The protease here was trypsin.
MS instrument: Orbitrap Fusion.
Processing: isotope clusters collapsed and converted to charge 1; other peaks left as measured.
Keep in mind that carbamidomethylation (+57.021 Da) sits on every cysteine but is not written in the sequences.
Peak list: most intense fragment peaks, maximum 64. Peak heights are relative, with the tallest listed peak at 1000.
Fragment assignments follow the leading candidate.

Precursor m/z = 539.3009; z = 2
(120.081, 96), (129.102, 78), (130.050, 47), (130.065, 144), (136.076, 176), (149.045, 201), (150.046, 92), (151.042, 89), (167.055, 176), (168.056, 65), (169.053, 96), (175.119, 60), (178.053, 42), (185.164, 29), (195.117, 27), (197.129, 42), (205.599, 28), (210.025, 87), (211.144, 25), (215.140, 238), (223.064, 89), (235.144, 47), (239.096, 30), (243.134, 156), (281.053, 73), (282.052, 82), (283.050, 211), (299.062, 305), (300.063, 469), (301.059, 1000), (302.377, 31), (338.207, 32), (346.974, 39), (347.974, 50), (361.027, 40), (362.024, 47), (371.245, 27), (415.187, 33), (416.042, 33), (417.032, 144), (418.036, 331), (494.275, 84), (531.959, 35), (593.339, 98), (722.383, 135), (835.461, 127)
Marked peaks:
175.119  y1
494.275  y4
593.339  y5
722.383  y6
835.461  y7
243.134  b2
338.207  b3-H2O
215.140  a2
120.081  immonium F
Best hit: EIIEVATFR (very strong, 99%)
Elemental formula: C49H80N12O15
Calculated monoisotopic mass: 1076.5866 Da
Precursor mass error: +0.6 ppm
Intensity explained: 18%
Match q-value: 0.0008